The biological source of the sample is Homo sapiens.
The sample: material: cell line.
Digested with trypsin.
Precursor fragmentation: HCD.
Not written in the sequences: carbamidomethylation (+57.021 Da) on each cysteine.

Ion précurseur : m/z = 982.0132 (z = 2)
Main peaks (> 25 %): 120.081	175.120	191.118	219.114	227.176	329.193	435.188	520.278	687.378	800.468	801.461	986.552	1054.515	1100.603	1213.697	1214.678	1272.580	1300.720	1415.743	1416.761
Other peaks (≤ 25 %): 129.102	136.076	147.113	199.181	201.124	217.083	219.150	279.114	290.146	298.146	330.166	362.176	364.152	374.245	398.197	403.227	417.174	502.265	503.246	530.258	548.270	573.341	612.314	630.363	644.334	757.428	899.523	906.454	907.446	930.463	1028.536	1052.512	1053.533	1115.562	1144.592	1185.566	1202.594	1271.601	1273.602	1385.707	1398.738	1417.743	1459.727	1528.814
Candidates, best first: {"AFTDLN(deam)SINSVLGGGILDR": 0.99}
Mods: deamidation on N6; Chemical formula: C85H139N23O30; Bond coverage: 15 of 18; Organism: Homo sapiens; Observed mass: 1962.012 Da; Stretches of unproven order: A1-F2, T3-D4, G15-I16
Assigned peaks:
687.378 y7
800.468 y8
120.081 Imm-F
1415.743 y14
1100.603 y11
175.120 y1
219.114 b2
1213.697 y12
986.552 y10
191.118 a2
1300.720 y13
520.278 a5
227.176 internal IL
435.188 b4
199.181 internal IL-CO
217.083 internal TD
290.146 y2
417.174 b4-H2O
630.363 y6
201.124 internal SI
548.270 b5
364.152 internal FTD
1528.814 y15
573.341 y5
403.227 y3
899.523 y9
1398.738 y14-NH3
330.166 internal TDL
530.258 b5-H2O